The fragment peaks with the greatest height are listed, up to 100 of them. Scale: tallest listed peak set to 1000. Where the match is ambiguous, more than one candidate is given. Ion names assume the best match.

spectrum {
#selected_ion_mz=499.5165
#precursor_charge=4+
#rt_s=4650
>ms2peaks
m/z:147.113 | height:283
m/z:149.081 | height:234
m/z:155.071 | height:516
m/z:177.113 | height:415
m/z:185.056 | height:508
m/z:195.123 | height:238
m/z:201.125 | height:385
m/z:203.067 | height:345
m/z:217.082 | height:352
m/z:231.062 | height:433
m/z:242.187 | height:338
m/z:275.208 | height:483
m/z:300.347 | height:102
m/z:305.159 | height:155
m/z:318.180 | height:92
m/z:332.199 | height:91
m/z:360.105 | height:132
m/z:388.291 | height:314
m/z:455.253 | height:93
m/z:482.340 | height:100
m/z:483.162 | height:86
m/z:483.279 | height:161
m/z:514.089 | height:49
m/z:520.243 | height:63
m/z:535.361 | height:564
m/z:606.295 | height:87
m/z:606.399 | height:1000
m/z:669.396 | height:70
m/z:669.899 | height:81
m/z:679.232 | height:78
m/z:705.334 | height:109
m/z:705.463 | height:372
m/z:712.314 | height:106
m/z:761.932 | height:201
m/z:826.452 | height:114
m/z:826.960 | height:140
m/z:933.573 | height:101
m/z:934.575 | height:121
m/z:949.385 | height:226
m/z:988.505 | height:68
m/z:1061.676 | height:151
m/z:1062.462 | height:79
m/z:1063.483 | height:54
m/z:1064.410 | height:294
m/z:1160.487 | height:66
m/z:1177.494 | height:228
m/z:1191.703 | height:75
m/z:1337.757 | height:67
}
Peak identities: y1 147.113, a2 201.125, int DD-CO 203.067, int DD 231.062, int LK 242.187, y2 275.208, int VAF 318.180, int AFL 332.199, int DDE 360.105, y3 388.291, y4 535.361, y5 606.399, y11++ 669.396, y11++ M+1 669.899, y6 705.463, y13++ 761.932, y14++ 826.452, y14++ M+1 826.960, y8 933.573, y9 1061.676, b9 1062.462, b10-NH3 1160.487, b10 1177.494, y11 1337.757
Candidates:
1. IDDEGQFEKDLVAFLKK: secure, 99%
Monoisotopic mass: 1994.0361 Da | Error: +0.4 ppm | Share of listed intensity explained: 59% | Protein's organism: Plasmodium falciparum

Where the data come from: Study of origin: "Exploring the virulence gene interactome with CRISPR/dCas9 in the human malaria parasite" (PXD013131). The sample originates from Plasmodium falciparum 3D7. The sample: strain: 3D7. Cleavage enzyme: trypsin. How were the spectra acquired? On Q Exactive HF-X, using HCD.